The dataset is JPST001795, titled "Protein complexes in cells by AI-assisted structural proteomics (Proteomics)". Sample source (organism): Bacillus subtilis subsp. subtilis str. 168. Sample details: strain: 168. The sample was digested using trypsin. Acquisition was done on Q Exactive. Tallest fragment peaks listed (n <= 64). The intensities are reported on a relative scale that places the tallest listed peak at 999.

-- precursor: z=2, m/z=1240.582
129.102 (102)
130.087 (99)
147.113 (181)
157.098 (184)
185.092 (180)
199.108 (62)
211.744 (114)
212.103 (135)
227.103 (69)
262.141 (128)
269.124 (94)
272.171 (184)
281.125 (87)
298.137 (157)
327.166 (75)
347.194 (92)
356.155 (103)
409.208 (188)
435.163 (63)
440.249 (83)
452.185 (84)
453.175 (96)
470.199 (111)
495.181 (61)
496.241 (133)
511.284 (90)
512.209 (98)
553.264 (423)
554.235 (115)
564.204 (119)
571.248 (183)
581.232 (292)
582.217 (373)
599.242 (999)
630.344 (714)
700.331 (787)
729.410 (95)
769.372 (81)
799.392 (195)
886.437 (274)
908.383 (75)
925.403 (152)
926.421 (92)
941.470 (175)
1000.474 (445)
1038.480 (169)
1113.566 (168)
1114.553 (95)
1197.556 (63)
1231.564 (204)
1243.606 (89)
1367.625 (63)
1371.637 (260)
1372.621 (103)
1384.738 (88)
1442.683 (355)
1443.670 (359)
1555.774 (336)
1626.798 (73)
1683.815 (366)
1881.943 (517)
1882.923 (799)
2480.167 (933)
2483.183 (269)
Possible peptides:
1. SPNGGGEPTGALAEEINSVFGSFDK (confidence 0.99)
Chemical formula: C107H162N28O40; Monoisotopic mass: 2479.1503 Da; Share of listed intensity explained: 74%; Bond coverage: 19 of 24; Protein: Superoxide dismutase [Mn] (sodA, P54375); Position in protein: 90-114; Taxon: Bacillus subtilis; Neutral mass: 2479.149 Da; Termini: one end was not made by the enzyme; Residues whose order the peaks leave open: S1-P2, N3-G4, P8-T9
Assignments: 129.102 y1-H2O, 130.087 y1-NH3, 147.113 y1, 157.098 a2, 185.092 b2, 199.108 int(PT), 212.103 int(PN), 227.103 int(EP), 262.141 y2, 269.124 int(PNG), 281.125 b3-H2O, 327.166 int(PTGA), 356.155 b4, 409.208 y3, 440.249 int(PTGAL), 452.185 b6-H2O, 453.175 b6-NH3, 470.199 b6, 496.241 y4, 511.284 int(PTGALA), 512.209 int(PNGGGE), 553.264 y5, 571.248 a7, 581.232 b7-H2O, 582.217 b7-NH3, 599.242 b7, 700.331 y6, 769.372 y14-H2O^2+, 799.392 y7, 886.437 y8, 908.383 b11-NH3, 925.403 b11, 941.470 y18^2+, 1000.474 y9, 1038.480 b12, 1113.566 y10, 1231.564 precursor-H2O^2+, 1367.625 b15, 1371.637 y12, 1442.683 y13, 1555.774 y14, 1626.798 y15, 1683.815 y16, 1881.943 y18, 2480.167 precursor